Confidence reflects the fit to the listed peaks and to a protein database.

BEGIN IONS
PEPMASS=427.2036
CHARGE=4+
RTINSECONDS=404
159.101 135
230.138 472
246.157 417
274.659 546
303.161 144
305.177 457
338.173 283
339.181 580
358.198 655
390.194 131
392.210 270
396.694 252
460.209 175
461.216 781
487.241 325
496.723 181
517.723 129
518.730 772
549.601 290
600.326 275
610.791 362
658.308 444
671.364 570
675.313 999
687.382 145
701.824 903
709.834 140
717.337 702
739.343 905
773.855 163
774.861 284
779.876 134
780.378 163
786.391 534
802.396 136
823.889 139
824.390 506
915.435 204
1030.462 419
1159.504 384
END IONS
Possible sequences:
  MRSREDEDALEQAR [99%]
Mods: none | Formula: C66H112N24O27S | Monoisotopic mass: 1704.7849 Da | Share of listed intensity explained: 80% | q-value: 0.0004 | Stretches of unproven order: none
Fragment ions: {"246.157": "y2", "687.382": "y6", "159.101": "z1", "230.138": "z2", "358.198": "z3", "487.241": "z4", "600.326": "z5", "671.364": "z6", "786.391": "z7", "915.435": "z8", "1030.462": "z9", "1159.504": "z10", "658.308": "z11^2", "701.824": "z12^2", "779.876": "z13^2", "305.177": "c2", "392.210": "c3", "274.659": "c4^2", "339.181": "c5^2", "396.694": "c6^2", "461.216": "c7^2", "518.730": "c8^2", "610.791": "c10^2", "675.313": "c11^2", "739.343": "c12^2", "774.861": "c13^2", "780.378": "z13^2 13C"}

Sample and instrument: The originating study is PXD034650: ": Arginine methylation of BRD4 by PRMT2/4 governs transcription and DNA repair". The sample originates from Homo sapiens. The proteins were cleaved with trypsin. Which instrument and fragmentation? Orbitrap Fusion Lumos and ETD.